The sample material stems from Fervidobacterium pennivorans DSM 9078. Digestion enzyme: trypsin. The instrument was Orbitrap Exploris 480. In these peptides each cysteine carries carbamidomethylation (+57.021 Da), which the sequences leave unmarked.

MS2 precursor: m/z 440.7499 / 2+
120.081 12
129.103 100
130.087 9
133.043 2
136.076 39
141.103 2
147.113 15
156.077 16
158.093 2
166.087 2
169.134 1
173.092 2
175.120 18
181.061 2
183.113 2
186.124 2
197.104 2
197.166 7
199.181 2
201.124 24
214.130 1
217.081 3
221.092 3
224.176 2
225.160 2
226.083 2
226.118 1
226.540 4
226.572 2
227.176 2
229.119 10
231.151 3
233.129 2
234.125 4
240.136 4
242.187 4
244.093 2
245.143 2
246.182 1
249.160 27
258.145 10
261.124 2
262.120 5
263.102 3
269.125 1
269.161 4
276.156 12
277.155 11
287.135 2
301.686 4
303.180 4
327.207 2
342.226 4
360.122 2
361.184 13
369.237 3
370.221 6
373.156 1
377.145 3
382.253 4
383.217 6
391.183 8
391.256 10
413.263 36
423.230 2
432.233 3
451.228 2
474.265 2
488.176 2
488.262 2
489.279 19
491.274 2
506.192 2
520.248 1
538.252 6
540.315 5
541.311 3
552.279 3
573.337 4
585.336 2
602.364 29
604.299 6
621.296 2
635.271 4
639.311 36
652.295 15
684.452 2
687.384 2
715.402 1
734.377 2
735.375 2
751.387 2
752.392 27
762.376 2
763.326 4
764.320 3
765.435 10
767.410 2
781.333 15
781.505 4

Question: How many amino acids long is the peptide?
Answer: Peptide length = 7 residues.

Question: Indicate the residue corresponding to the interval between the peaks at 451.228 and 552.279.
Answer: The two peaks differ by 101.051; this matches threonine (T), residue mass 101.048.

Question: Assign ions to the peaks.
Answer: 175.120 y1 +R | 451.228 y3 +FE | 552.279 y4 +T | 639.311 y5 +S | 752.392 y6 +L | 242.187 b2 +KL | 158.093 y1-NH3 | 287.135 y2-NH3 | 621.296 y5-H2O | 735.375 y6-NH3 | 224.176 b2-H2O | 225.160 b2-NH3 | 432.233 precursor-NH3++ | 120.081 imm(F)

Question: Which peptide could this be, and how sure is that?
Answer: KLSTFER
Conf.: 0.98
Likely interfering peptide: VENFDEK [z=2] - 147.113 y1 | 229.119 b2 | 276.156 y2 | 391.183 y3 | 538.252 y4 | 652.295 y5 | 781.333 y6